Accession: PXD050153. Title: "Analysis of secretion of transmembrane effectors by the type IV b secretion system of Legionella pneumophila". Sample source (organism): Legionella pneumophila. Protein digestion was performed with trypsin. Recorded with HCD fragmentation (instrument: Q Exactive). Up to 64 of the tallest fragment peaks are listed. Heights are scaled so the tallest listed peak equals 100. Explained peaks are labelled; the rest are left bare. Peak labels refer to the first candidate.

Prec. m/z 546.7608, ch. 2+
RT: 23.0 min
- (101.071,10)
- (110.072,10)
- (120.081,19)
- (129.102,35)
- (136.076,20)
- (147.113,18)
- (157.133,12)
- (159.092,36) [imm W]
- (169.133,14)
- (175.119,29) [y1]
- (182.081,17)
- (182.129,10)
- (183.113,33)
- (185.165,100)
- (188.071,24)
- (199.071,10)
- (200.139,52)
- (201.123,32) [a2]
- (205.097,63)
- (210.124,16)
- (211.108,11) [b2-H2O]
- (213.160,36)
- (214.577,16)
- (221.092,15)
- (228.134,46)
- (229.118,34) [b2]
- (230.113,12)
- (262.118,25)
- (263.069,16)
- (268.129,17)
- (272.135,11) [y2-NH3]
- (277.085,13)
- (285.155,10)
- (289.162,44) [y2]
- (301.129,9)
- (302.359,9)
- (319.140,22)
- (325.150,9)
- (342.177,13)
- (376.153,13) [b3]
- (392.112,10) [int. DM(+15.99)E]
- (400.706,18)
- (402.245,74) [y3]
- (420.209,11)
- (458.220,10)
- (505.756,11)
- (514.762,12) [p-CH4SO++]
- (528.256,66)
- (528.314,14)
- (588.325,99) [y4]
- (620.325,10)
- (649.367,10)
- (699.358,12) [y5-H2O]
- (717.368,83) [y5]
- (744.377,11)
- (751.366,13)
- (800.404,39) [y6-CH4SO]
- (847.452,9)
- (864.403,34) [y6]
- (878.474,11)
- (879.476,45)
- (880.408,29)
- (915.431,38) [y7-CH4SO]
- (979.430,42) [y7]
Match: LDM(+15.99)EWINR
Certainty: confident, 99%
Chemical formula: C47H73N13O15S
Mass error: +0.1 ppm
Intensity explained: 40%
Observed mass: 1091.507 Da
Order not shown by the fragments: none